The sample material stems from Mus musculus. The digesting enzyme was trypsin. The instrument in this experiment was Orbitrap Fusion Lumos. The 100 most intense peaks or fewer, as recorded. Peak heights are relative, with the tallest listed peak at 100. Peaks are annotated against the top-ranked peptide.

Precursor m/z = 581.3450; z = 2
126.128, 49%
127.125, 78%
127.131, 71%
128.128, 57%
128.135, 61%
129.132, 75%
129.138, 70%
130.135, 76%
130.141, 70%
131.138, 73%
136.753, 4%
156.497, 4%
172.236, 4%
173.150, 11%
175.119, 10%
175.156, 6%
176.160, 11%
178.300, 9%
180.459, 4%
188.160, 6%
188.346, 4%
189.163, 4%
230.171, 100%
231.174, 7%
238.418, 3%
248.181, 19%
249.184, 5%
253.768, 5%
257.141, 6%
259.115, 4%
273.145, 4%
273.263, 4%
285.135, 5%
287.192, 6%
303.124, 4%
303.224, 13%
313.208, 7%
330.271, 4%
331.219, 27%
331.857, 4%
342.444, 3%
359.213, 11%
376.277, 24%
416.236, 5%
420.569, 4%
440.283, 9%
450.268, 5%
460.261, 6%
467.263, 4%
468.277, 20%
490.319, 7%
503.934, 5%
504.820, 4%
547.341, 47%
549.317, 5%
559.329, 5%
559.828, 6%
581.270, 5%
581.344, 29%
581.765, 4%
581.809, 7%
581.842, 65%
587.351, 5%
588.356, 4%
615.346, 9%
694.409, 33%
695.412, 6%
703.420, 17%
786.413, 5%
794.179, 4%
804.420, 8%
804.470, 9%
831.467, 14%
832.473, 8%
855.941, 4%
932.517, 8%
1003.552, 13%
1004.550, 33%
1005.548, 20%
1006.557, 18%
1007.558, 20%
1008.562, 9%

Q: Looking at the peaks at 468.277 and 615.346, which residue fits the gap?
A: The residue mass of phenylalanine (F) is 147.068, which matches the gap of 147.069.

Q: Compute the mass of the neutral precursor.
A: Applying (m/z − 1.00728) × 2 yields 1160.675 Da.

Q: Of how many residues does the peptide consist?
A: Peptide length = 7 residues.

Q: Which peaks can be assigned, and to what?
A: y1 376.277, y3 490.319, y4 547.341, y5 694.409, y6 831.467, y6^2 416.236, b1 331.219, b2 468.277, b3 615.346, b6 786.413, b2-H2O 450.268, a1 303.224, a2 440.283, a3 587.351, parent^2 581.344, intact tag 230.171, tag reporter 126.128, tag reporter 127.125, tag reporter 127.131, tag reporter 128.128, tag reporter 128.135, tag reporter 129.132, tag reporter 129.138, tag reporter 130.135, tag reporter 130.141, tag reporter 131.138, intact tag M+1 231.174, y5 M+1 695.412, y6 M+1 832.473

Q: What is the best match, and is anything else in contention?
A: (tmt)-THFGGGK(tmt) [near certain, 99%]

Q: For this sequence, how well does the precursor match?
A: m/z (calc) = 581.3427; error = +4.0 ppm.

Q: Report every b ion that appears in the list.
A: b1, b2, b3 and b6.

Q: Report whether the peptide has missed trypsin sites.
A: No, none.